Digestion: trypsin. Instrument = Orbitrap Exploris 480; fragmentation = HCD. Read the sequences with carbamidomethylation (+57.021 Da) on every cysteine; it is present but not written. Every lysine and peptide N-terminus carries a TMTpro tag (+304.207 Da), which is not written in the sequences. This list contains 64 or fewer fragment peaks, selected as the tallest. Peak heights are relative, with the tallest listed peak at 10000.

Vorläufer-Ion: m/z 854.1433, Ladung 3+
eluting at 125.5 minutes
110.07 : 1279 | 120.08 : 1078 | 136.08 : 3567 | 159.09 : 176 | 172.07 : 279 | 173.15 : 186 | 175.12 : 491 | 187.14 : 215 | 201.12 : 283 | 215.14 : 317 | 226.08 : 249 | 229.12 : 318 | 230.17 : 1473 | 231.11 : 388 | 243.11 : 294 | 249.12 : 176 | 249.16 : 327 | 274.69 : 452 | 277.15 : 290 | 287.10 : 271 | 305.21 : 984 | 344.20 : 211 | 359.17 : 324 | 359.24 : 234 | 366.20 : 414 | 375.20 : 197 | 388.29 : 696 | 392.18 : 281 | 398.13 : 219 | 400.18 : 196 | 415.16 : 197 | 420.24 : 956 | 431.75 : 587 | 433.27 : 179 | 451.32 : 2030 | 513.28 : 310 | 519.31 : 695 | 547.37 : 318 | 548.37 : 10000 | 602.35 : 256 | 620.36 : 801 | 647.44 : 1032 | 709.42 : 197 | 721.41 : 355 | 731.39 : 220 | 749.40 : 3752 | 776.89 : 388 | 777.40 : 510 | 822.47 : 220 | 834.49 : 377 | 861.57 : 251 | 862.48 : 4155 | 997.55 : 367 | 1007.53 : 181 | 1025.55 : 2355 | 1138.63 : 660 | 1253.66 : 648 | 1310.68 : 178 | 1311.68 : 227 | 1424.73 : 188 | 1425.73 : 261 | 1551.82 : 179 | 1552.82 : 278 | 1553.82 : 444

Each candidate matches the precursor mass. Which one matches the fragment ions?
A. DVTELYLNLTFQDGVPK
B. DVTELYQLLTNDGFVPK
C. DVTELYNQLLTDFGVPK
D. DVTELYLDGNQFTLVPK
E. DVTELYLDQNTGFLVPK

Choice D, DVTELYLDGNQFTLVPK. Matched b and y fragment ions: 11 for A, 10 for B, 10 for C, 15 for D and 12 for E.

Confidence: 99%
Annotated peaks:
y2+	548.37
b5+	862.48
b4+	749.40
immonium Y	136.08
b6+	1025.55
y1+	451.32
immonium F	120.08
y3+	647.44
tag ion	305.21
b1+	420.24
b3+	620.36
b2+	519.31
b7+	1138.63
b8+	1253.66
y2++	274.69
internal FT-H2O	231.11
a5+	834.49
a6+	997.55
a4+	721.41
internal LY-CO	249.16
internal LD	229.12
internal TL	215.14
internal NQ	243.11
internal LY	277.15
internal VT	201.12
internal YLD	392.18
internal GN	172.07
internal DGN	287.10
b10+ isotope	1425.73
b3-H2O+	602.35
y5+	861.57
b9+ isotope	1311.68
b4-H2O+	731.39
internal TL-CO	187.14
internal DGNQ	415.16
internal LDGN	400.18
b10+	1424.73
b6-H2O+	1007.53
b9+	1310.68
internal FT	249.12